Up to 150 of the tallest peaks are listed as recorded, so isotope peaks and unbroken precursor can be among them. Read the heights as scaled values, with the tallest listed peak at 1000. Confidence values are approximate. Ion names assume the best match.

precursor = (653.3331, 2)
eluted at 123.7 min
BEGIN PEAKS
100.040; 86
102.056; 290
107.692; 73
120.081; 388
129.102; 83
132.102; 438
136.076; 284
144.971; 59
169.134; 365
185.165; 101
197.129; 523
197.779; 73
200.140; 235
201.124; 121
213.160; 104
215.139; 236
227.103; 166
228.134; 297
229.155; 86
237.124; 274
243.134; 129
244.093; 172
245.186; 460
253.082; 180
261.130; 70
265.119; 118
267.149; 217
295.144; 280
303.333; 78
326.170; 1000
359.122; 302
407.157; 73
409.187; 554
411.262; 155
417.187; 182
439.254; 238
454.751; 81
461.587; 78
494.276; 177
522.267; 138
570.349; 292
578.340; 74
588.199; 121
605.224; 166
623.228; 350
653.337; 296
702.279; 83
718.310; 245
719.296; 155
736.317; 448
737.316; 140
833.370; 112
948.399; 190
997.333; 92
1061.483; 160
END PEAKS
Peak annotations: internal-DIP 326.170, y2 245.186, b6 736.317, y1 132.102, b5 623.228, internal-NED 359.122, parent++ 653.337, y5 570.349, imm E 102.056, imm Y 136.076, a2 237.124, b6-H2O 718.310, internal-IPVE 439.254, b5-H2O 605.224, b9 1061.483, b6-NH3 719.296, b6 iso1 737.316, b2 265.119, b7 833.370, internal-YNE 407.157
Suggested sequence: TYNEDIPVEIL
Probability: 99%
PTMs: none; Formula: C59H92N12O21; Mass error: +1.3 ppm; Share of listed intensity explained: 49%; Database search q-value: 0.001; Measured neutral mass: 1304.652 Da; Specificity: one end was not made by the enzyme

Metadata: The sample was digested using trypsin. Which fragmentation method? HCD.